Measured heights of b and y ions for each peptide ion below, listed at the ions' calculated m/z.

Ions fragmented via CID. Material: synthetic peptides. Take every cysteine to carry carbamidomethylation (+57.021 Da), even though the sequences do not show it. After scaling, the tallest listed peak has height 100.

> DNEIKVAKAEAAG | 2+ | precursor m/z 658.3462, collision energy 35
230.0771;18 b2
347.1561;2 y4
359.1198;65 b3
385.7058;3 b7^2+
418.1932;5 y5
422.7480;3 y9^2+
449.7533;2 b8^2+
472.2038;30 b4
479.2900;13 y10^2+
485.2718;6 b9^2+
543.8113;24 y11^2+
546.2882;18 y6
549.7931;17 b10^2+
585.3117;21 b11^2+
600.2988;100 b5
617.3253;39 y7
620.8303;37 b12^2+
699.3672;31 b6
716.3937;45 y8
770.4043;39 b7
844.4887;62 y9
898.4993;11 b8
957.5728;22 y10
969.5364;14 b9
1086.6154;13 y11
1098.5790;9 b10
1169.6161;4 b11

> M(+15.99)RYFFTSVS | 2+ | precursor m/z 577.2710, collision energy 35
205.1183;2 y2
292.1503;2 y3
393.1980;4 y4
431.6995;2 b6^2+
475.2155;15 b7^2+
524.7497;100 b8^2+
540.2664;9 y5
614.2755;4 b4
761.3439;9 b5
862.3916;11 b6
949.4236;17 b7

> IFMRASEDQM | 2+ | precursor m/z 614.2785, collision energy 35
261.1598;20 b2
278.1169;8 y2
310.1729;2 b5^2+
353.6889;2 b6^2+
392.2002;4 b3
393.1439;15 y3
418.2102;2 b7^2+
418.6820;2 y7^2+
475.7237;27 b8^2+
484.2022;39 y8^2+
522.1865;30 y4
539.7529;100 b9^2+
548.3013;41 b4
557.7365;21 y9^2+
619.3384;6 b5
680.2556;30 y6
706.3705;23 b6
835.4131;46 b7
836.3567;29 y7
950.4400;33 b8
967.3972;30 y8
1078.4987;25 b9
1114.4656;4 y9

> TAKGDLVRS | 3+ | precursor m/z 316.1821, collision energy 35
106.0499;4 y1
173.0921;12 b2
181.1133;8 y3^2+
237.1214;18 b5^2+
237.6554;30 y4^2+
262.1510;42 y2
293.6634;13 b6^2+
295.1689;3 y5^2+
301.1870;11 b3
343.1976;3 b7^2+
358.2085;2 b4
361.2194;93 y3
387.7271;49 y7^2+
421.2481;17 b8^2+
423.2456;100 y8^2+
473.2354;23 b5
474.3035;15 y4
586.3195;13 b6
646.3519;2 y6

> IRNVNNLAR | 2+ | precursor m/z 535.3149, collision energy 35
175.1190;32 y1
246.1561;8 y2
270.1924;16 b2
299.1770;5 b5^2+
356.1985;11 b6^2+
359.2401;7 y3
384.2354;10 b3
412.7405;12 b7^2+
448.2591;4 b8^2+
473.2831;10 y4
478.7729;15 y8^2+
483.3038;10 b4
587.3260;30 y5
597.3467;12 b5
686.3944;26 y6
711.3896;27 b6
800.4373;100 y7
824.4737;25 b7
895.5108;85 b8